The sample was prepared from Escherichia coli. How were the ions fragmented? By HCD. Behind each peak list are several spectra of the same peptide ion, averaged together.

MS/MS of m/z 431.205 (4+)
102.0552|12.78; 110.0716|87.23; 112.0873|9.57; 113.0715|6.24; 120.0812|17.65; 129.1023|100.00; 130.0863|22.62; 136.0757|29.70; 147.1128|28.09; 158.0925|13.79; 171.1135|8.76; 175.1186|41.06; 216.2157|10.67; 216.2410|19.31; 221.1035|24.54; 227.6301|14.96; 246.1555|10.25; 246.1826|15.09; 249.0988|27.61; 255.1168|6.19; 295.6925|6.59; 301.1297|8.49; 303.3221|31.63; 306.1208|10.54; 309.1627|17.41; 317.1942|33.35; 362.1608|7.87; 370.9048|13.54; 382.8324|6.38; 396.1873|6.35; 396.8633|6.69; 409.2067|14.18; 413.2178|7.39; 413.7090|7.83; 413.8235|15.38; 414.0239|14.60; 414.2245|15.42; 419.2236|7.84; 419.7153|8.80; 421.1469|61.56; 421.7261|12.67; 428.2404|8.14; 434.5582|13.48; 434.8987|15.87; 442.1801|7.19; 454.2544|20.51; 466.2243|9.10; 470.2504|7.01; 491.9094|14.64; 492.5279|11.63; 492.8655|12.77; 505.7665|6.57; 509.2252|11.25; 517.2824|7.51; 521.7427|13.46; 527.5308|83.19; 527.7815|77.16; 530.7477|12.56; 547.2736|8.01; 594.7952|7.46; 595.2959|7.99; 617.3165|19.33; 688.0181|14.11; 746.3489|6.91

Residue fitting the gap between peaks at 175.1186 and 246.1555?
For a gap of 71.0369, the match is alanine (A), with residue mass 71.0371.

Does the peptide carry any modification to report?
Yes, it bears cyclisation to pyroglutamate on E1.

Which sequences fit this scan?
E(pyro)HGDLKENAEYHAAR
Probability: 99%
Other contenders: none in contention

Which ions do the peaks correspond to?
| m/z | ion |
|---|---|
| 102.06 | imm E |
| 110.07 | imm H |
| 112.09 | imm R-NH3 |
| 136.08 | imm Y |
| 158.09 | y1-NH3 |
| 175.12 | y1 |
| 221.10 | a2 |
| 227.63 | y4++ |
| 246.16 | y2 |
| 249.10 | b2 |
| 301.13 | internal YH |
| 306.12 | b3 |
| 309.16 | y5++ |
| 317.19 | y3 |
| 396.19 | b7++ |
| 396.86 | y10+++ |
| 409.21 | y7++ |
| 421.15 | b4 |
| 434.56 | y11+++ |
| 434.90 | y11+++ isotope |
| 454.25 | y4 |
| 466.22 | y8++ |
| 491.91 | y13+++ |
| 521.74 | y9-H2O++ |
| 530.75 | y9++ |
| 594.80 | y10++ |
| 595.30 | y10++ isotope |
| 617.32 | y5 |

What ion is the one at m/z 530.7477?
m/z: 530.7477 | Ion: y9++ | Description: the last 9 residues (ENAEYHAAR), charge 2+

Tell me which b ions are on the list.
b2, b3, b4 and b7.

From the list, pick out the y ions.
y1, y2, y3, y4, y5, y7, y8, y9, y10, y11 and y13.

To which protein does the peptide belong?
Transcription elongation factor GreA (greA, P0A6W5), residues 38 to 52.